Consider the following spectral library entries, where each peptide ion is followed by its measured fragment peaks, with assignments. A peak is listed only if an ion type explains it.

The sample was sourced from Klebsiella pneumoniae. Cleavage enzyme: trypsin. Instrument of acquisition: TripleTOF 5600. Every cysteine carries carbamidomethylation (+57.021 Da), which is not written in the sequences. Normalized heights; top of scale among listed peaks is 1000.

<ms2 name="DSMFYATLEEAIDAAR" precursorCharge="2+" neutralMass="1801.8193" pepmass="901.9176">
<productMz>136.076 143.081 158.093 175.073 175.119 185.129 187.145 201.124 215.139 229.118 235.107 258.107 316.095 317.195 334.107 432.220 616.339 745.384 874.426 987.511 1088.546 1322.649</productMz>
<intensity>493 90 89 93 654 142 132 468 203 120 118 108 749 1000 402 163 223 488 653 235 703 506</intensity>
<annotation>"immonium Y" "int AA" "y(1)-17" "a(2)" "y(1)" "int AI" "int TL-28" "int ID-28" "int TL" "int ID" "int YA" "int DAA" "b(3)-18" "y(3)" "b(3)" "y(4)" "y(6)" "y(7)" "y(8)" "y(9)" "y(10)" "y(12)"</annotation>
</ms2>
Conf.: high